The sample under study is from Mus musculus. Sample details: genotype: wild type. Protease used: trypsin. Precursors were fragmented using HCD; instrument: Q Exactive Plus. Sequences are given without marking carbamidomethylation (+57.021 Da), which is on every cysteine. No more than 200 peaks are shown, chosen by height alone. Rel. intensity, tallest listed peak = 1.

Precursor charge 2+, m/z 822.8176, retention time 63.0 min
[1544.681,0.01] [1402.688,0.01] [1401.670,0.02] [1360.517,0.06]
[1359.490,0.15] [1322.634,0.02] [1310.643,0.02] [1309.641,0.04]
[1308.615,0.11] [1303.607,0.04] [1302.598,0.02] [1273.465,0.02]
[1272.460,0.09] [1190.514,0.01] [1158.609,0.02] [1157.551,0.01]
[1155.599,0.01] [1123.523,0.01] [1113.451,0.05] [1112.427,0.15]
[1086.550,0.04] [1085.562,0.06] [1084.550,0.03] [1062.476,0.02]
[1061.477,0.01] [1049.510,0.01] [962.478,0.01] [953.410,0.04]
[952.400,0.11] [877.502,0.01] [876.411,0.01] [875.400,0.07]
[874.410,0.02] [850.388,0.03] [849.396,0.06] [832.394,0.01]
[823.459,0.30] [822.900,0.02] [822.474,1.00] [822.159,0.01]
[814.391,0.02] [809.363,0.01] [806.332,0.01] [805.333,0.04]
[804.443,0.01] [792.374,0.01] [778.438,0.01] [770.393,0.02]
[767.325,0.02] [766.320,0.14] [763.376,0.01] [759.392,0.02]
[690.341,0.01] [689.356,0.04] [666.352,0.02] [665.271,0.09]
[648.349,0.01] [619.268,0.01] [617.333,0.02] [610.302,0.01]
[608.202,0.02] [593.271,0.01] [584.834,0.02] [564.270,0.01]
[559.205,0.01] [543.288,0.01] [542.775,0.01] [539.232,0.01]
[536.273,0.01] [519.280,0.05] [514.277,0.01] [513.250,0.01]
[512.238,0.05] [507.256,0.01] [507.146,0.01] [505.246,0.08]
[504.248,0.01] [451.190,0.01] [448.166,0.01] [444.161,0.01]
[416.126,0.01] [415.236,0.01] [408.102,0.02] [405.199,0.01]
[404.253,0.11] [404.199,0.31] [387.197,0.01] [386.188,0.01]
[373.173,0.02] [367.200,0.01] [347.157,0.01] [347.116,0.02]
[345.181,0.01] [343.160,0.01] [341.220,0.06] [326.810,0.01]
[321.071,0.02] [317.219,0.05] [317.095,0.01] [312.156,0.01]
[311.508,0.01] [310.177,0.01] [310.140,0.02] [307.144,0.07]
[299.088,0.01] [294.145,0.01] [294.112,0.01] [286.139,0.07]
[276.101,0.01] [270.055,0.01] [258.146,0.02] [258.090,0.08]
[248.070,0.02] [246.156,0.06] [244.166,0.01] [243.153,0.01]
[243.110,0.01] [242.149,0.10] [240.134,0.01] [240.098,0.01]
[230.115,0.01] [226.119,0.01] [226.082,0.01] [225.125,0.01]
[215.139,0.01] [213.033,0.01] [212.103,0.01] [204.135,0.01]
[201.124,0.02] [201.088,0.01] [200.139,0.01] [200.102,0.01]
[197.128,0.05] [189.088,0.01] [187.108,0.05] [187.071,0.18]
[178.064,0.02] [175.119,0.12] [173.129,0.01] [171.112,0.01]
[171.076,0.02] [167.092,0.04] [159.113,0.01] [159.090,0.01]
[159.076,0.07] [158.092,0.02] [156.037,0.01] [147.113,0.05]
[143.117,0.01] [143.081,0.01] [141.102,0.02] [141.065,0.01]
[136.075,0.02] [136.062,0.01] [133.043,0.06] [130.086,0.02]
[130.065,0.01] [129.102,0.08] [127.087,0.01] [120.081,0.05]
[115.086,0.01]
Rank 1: GEVSCCWTCTPCK
Confidence: high
Other possibilities: n/a
PTMs: only the fixed ones | Matched intensity: 31% | Source protein: Metabotropic glutamate receptor 5 (Grm5, Q3UVX5)
Explained peaks: y(3) = 404.20; b(2) = 187.07; y(10) = 1359.49; y(8) = 1112.43; y(6) = 766.32; y(7) = 952.40; y(5) = 665.27; y(9) = 1272.46; y(1)-H2O = 129.10; y(4) = 505.25; b(3) = 286.14; y(2) = 307.14; a(2) = 159.08; C(cam) immonium = 133.04; y(1) = 147.11; y(7) isotope = 953.41; b(4) = 373.17; y(1)-NH3 = 130.09; internal SCC = 408.10; a(3) = 258.15; y(9) isotope = 1273.47; y(6) isotope = 767.33; y(3) isotope = 405.20; y(3)-H2O = 386.19; internal CCW = 507.15; W immonium = 159.09; internal CWT = 448.17